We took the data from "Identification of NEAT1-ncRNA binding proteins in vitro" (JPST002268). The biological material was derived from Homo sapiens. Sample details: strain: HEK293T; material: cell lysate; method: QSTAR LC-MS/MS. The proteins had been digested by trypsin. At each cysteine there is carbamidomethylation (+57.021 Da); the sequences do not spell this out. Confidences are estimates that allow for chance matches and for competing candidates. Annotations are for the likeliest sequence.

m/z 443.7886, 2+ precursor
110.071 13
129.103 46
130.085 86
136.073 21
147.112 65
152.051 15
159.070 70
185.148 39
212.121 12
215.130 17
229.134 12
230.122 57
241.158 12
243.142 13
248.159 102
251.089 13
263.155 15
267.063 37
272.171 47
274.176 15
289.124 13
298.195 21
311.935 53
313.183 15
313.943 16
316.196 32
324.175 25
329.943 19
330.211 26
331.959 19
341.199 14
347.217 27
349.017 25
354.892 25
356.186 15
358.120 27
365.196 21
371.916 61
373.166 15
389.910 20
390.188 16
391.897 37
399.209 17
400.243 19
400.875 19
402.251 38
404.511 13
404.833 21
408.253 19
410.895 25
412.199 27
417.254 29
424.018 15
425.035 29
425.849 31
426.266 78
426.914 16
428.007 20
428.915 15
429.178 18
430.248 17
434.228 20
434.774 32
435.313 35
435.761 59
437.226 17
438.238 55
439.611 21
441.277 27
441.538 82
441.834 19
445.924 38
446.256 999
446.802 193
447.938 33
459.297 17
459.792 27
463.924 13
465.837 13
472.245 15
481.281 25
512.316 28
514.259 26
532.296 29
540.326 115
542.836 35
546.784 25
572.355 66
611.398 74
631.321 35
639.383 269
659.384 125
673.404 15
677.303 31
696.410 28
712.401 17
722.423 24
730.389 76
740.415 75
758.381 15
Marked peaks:
- 639.383: b6
- 540.326: b5
- 248.159: y2
- 130.085: y1-NH3
- 740.415: b7
- 611.398: a6
- 147.112: y1
- 129.103: y1-H2O
- 434.774: precursor-H2O(2+)
- 512.316: a5
- 347.217: y3
- 330.211: y3-NH3
- 324.175: b3-H2O
- 722.423: b7-H2O
- 408.253: y7(2+)
- 215.130: y4-NH3(2+)
- 212.121: b4-H2O(2+)
Peptide call: ANRVVVTK [99%]
Modifications: none
Elemental formula: C38H71N13O11
Monoisotopic mass: 885.5396 Da
Precursor mass error: +26.0 ppm
Intensity explained: 23%
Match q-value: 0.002
Protein: Splicing factor U2AF 65 kDa subunit (U2AF2, P26368)
Observed mass: 885.563 Da